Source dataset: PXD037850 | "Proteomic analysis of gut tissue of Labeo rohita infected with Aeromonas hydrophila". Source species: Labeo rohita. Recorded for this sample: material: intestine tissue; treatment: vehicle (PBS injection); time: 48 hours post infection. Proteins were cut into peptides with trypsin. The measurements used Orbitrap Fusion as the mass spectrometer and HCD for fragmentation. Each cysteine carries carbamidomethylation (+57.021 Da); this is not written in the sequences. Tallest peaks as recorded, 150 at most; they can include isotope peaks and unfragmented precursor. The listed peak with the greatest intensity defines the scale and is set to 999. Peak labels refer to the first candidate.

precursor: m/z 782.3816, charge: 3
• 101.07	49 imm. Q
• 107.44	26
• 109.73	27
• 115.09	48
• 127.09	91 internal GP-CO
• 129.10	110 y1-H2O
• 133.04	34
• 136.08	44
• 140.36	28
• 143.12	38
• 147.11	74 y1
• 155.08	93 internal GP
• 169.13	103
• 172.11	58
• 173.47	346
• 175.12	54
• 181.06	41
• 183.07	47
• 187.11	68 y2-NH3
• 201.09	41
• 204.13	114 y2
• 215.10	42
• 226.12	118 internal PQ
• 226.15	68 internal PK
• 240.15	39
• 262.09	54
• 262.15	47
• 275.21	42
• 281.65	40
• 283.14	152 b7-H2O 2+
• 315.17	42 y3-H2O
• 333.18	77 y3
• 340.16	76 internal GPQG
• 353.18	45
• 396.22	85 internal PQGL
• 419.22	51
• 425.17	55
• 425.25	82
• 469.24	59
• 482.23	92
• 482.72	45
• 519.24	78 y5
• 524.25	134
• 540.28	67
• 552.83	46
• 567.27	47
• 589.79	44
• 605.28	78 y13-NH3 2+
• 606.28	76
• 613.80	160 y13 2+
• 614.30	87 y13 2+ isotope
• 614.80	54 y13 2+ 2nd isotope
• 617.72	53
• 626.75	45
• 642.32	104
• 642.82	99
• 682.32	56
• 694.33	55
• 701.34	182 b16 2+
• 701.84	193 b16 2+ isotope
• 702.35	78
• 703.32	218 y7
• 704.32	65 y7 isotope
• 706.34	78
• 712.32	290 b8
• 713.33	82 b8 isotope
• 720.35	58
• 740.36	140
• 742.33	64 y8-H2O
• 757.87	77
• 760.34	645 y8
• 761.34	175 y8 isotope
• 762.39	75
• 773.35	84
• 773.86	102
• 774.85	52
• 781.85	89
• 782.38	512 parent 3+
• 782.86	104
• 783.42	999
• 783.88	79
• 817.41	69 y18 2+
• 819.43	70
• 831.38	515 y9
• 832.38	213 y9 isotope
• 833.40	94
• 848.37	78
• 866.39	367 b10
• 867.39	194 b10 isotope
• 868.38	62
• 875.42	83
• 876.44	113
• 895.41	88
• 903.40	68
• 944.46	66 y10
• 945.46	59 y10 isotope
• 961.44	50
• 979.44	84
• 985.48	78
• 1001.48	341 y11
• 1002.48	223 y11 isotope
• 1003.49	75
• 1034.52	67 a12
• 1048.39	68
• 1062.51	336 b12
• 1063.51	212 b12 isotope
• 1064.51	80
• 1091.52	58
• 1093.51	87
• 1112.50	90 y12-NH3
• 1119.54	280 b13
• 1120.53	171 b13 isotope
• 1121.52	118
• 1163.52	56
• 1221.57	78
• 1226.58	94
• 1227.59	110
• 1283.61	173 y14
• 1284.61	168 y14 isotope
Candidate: GDAGPKGEPGPVGPQGLAGPSGEEGK
Confidence: 0.99
Lower-ranked matches: n/a
Modified residues: none | Chemical formula: C99H157N29O37 | Calculated mass: 2344.1295 Da | Mass error: -2.8 ppm | Share of listed intensity explained: 55% | Backbone bonds with an ion: 13 of 25 | Taxon: Labeo rohita